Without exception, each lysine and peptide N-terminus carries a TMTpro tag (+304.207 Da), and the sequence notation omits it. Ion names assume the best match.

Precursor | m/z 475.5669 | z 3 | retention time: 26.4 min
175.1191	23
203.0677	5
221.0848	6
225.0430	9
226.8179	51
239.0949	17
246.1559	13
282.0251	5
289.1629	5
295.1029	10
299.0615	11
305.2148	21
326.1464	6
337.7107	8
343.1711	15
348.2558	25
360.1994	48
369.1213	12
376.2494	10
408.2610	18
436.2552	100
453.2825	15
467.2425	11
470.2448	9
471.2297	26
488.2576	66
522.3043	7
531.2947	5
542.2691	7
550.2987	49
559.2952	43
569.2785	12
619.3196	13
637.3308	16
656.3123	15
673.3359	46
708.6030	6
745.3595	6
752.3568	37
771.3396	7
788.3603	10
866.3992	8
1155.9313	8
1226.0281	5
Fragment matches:
175.1191  y1
203.0677  int(SD)
246.1559  y2
305.2148  tag ion
343.1711  y3-NH3
360.1994  y3
408.2610  a1
436.2552  b1
470.2448  y4-H2O
471.2297  y4-NH3
488.2576  y4
522.3043  a2
542.2691  y5-NH3
550.2987  b2
559.2952  y5
619.3196  b3-H2O
637.3308  b3
656.3123  y6-NH3
673.3359  y6
752.3568  b4
771.3396  y7-NH3
788.3603  y7
866.3992  b5
Top candidate: MNSDNAQNAR (prob. 0.99)
PTMs: only the fixed ones
Error: -0.7 ppm
Matched intensity: 71%
Backbone bonds with an ion: 9 of 9
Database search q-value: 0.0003
From protein: Methyl-accepting chemotaxis protein (trg, Q6MJZ4)
Residues: 304-313
Neutral mass: 1423.679 Da
Stretches of unproven order: none

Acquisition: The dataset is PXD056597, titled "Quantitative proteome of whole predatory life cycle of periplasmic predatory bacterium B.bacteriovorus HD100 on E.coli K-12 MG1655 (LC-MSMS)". This sample is of Bdellovibrio bacteriovorus HD100 origin. Peptides were produced with trypsin as the protease. The mass spectrometer used for acquisition was Orbitrap Fusion Lumos.